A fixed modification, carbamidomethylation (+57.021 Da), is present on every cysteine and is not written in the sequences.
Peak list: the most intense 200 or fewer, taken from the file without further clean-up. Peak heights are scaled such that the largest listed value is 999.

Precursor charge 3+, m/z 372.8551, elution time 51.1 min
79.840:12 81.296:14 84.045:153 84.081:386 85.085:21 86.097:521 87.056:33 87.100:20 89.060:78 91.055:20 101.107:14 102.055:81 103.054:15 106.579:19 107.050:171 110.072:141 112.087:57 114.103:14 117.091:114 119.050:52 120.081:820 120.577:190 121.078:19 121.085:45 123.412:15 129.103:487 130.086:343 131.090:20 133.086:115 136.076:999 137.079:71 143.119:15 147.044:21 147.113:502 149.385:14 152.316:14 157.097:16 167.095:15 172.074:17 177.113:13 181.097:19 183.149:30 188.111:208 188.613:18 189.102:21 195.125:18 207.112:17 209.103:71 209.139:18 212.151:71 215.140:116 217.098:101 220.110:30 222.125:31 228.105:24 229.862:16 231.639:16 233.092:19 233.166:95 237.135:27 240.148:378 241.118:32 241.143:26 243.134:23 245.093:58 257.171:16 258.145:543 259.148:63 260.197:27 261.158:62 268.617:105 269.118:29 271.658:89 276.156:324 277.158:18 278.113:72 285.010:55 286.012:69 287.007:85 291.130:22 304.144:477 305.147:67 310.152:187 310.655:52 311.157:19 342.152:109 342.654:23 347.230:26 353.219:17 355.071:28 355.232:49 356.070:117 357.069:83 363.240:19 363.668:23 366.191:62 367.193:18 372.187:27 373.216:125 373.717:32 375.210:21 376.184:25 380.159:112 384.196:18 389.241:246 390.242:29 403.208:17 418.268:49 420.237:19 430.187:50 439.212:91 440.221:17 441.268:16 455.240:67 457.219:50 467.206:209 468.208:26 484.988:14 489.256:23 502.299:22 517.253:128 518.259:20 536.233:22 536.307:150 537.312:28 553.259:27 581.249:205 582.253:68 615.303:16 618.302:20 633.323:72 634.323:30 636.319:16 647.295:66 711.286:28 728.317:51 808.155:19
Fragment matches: immonium E-18 84.045; immonium K-17 84.081; immonium K-17 M+1 85.085; immonium L/I 86.097; immonium N 87.056; immonium L/I M+1 87.100; immonium K 101.107; immonium E 102.055; immonium R-17 112.087; immonium F 120.081; immonium F M+1 121.085; y1-18 129.103; y1-17 130.086; y1-17 M+1 131.090; immonium Y 136.076; immonium Y M+1 137.079; y1 147.113; y3^2 195.125; LE-28 internal 215.140; FL-28 internal 233.166; b2-64 240.148; LE internal 243.134; y2-18 258.145; y2-18 M+1 259.148; FL internal 261.158; y2 276.156; y2 M+1 277.158; YN internal 278.113; b4^2 291.130; b2 304.144; b2 M+1 305.147; y3 389.241; y3 M+1 390.242; b3-64 403.208; a3 439.212; b3 467.206; b3 M+1 468.208; b4-64 517.253; b4-64 M+1 518.259; y4 536.307; y4 M+1 537.312; a4 553.259; b4 581.249; b4 M+1 582.253; y5-17 633.323; y5-17 M+1 634.323; b5-17 711.286; b5 728.317
Matches:
1) RM[Oxidation]YNFLEK, 99%
Error: +0.1 ppm
Bonds covered: 6 of 7
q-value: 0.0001
Organism: Helicobacter pylori
Neutral mass: 1115.543 Da
Another precursor seems to contribute: TAHFIEASLK (3+), giving y2 260.197; b3 310.152; y3 347.230; y4 418.268; b4 457.219

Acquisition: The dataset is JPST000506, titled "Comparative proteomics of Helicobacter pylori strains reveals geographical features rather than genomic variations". The sample: organism: Helicobacter pylori. Peptides were produced with trypsin as the protease.